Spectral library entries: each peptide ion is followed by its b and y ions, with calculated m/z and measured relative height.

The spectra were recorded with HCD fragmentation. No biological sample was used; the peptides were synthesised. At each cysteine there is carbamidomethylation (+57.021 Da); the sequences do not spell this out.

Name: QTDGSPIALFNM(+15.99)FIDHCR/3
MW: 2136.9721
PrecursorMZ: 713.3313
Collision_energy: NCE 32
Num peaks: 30
175.119 100 y1
230.114 170 b2
236.608 80 y3++
294.121 20 y4++
335.150 190 y2
345.140 20 b3
350.663 40 y5++
424.198 60 y6++
472.209 370 y3
489.194 40 b5
497.715 50 y7++
554.737 160 y8++
587.235 490 y4
628.271 330 y9++
684.813 250 y10++
700.320 300 y5
720.332 719 y11++
770.368 10 b8
776.874 140 y12++
825.400 999 y13++
847.388 350 y6
868.916 70 y14++
897.427 120 y15++
954.940 140 y16++
994.423 100 y7
1005.464 60 y17++
1108.466 230 y8
1255.535 190 y9
1368.619 80 y10
1439.656 90 y11

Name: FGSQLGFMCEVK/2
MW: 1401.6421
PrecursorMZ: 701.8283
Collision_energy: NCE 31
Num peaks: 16
147.113 100 y1
205.097 220 b2
246.181 100 y2
292.129 70 b3
375.224 40 y3
420.188 120 b4
533.272 70 b5
535.254 160 y4
590.293 20 b6
666.295 210 y5
813.363 140 y6
870.385 999 y7
983.469 420 y8
1111.527 40 y9
1198.559 50 y10
1255.581 70 y11

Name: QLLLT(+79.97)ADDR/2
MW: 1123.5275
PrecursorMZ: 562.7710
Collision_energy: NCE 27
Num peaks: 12
175.119 290 y1
242.150 849 b2
290.146 999 y2
355.234 559 b3
385.658 390 y6++
405.173 480 y3
442.200 559 y7++
476.210 649 y4
657.224 849 y5
770.308 629 y6
883.392 919 y7
996.476 140 y8

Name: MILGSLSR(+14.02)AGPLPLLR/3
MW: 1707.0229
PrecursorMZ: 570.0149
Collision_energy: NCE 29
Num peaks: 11
245.132 120 b2
358.216 10 b3
498.340 20 y4
547.346 20 y10++
603.888 30 y11++
647.404 70 y12++
675.914 450 y13++
732.456 999 y14++
765.498 10 y7
788.998 110 y15++
836.535 10 y8

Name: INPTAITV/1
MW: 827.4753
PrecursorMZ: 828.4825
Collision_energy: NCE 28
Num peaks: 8
219.134 70 y2
228.134 350 b2
426.235 170 b4
497.272 999 b5
601.356 899 y6
610.356 579 b6
711.404 599 b7
715.398 80 y7

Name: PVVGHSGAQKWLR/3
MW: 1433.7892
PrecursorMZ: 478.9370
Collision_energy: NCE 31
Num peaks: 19
175.119 180 y1
197.128 390 b2
288.203 80 y2
296.197 30 b3
317.669 50 b7++
473.267 140 y8++
474.282 200 y3
541.796 380 y9++
570.307 549 y10++
602.377 130 y4
619.841 999 y11++
669.375 300 y12++
705.368 20 b8
730.436 90 y5
801.473 60 y6
858.494 280 y7
945.526 410 y8
1082.585 20 y9
1139.607 70 y10

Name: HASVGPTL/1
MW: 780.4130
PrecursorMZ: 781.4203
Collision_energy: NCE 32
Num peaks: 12
209.103 999 b2
233.150 50 y2
296.135 629 b3
330.202 330 y3
387.224 370 y4
395.204 519 b4
452.225 529 b5
486.292 110 y5
549.278 40 b6
573.324 170 y6
644.361 30 y7
650.326 100 b7

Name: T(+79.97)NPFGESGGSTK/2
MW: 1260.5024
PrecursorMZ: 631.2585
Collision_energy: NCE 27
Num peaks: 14
147.113 40 y1
248.160 20 y2
296.064 30 b2
335.193 20 y3
392.214 20 y4
449.235 50 y5
483.730 999 y10++
536.267 140 y6
540.751 100 y11++
665.310 60 y7
722.332 340 y8
869.400 370 y9
966.453 609 y10
1080.496 90 y11

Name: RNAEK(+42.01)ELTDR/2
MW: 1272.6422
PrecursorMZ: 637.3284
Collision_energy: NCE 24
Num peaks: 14
175.119 999 y1
271.151 40 b2
290.146 10 y2
471.231 220 b4
492.759 20 b8++
504.278 250 y4
641.337 50 b5
770.379 270 b6
803.426 160 y6
883.463 110 b7
984.511 60 b8
1003.505 40 y8
1099.538 709 b9
1117.548 160 y9

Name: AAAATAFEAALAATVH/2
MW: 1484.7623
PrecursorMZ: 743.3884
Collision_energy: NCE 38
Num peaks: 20
143.081 619 b2
156.077 929 y1
214.119 999 b3
255.145 310 y2
285.156 240 b4
356.193 310 y3
386.203 190 b5
427.230 260 y4
457.241 70 b6
498.267 230 y5
604.309 30 b7
611.351 110 y6
682.388 90 y7
733.352 30 b8
753.425 90 y8
804.389 10 b9
882.468 60 y9
1029.536 70 y10
1100.573 40 y11
1201.621 20 y12

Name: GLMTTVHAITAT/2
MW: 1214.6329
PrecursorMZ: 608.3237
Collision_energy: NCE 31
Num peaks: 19
120.066 999 y1
171.113 467 b2
191.103 478 y2
292.150 119 y3
302.153 152 b3
403.201 65 b4
406.210 54 b8++
476.271 98 y5
513.276 43 b10++
603.317 65 b6
613.330 228 y6
740.376 271 b7
811.413 999 b8
813.446 109 y8
914.494 358 y9
924.497 576 b9
1025.545 250 b10
1045.535 163 y10
1096.582 98 b11